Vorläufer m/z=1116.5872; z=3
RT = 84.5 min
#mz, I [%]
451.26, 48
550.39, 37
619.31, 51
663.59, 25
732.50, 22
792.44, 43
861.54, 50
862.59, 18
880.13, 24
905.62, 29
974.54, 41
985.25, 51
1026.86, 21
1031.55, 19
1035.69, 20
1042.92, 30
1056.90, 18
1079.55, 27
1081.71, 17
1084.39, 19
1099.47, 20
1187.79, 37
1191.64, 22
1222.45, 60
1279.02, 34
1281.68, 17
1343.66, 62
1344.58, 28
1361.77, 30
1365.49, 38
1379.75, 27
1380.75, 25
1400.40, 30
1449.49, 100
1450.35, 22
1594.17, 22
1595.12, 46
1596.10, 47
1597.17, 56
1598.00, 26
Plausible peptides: {"[TMTpro]-AGADIELGC[Carbamidomethyl]STPLMEAAQEGHLELVK[TMTpro]": "99%"}
Molecular formula: C132[13C]14H241N33[15N]4O47S2; Theoretical neutral mass: 3346.7398 Da; Precursor error: -0.0 ppm; Explained intensity: 71%; Cleavages seen: 16 of 25; Taxon: Homo sapiens; Observed mass: 3346.740 Da; Residues the ladder does not order: A1-D4, P12-L13, M14-E19
What each peak is: 451.26: y_1; 550.39: y_2; 619.31: b_4; 663.59: y_3; 732.50: b_5; 792.44: y_4; 861.54: b_6; 862.59: b_6 M+1; 880.13: y_13^2; 905.62: y_5; 974.54: b_7; 985.25: y_15^2; 1026.86: y_16-18^2; 1031.55: b_8; 1035.69: y_16^2; 1042.92: y_6; 1079.55: y_17^2; 1081.71: y_7-18; 1099.47: y_7; 1187.79: y_19^2; 1191.64: b_9; 1222.45: b_21^2; 1279.02: b_22^2; 1361.77: b_11-18; 1365.49: y_22^2; 1379.75: b_11; 1380.75: b_11 M+1; 1449.49: b_25^2

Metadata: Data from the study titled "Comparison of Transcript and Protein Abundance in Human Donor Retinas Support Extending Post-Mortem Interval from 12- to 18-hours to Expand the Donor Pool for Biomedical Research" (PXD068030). Species of origin: Homo sapiens. Retina punches were lysed in SDS/TEAB by bead beating and sonication, then S-Trap trypsin digested and TMTpro 16-plex labelled. The mixture was split into 20 online high-pH fractions, then run on low-pH 140-min RP LC on an Orbitrap Eclipse with SPS-MS3. Sample conditions: material: retina (macular punch inferior to fovea); mixed in multiplex: post-mortem interval 12 h and 18 h, 7 donors; fraction: high pH fraction 24% acetonitrile. The protein sample was treated with trypsin for digestion. Recorded with CID fragmentation (instrument: Orbitrap Eclipse). The fragment scans are low resolution (about ±0.5 m/z).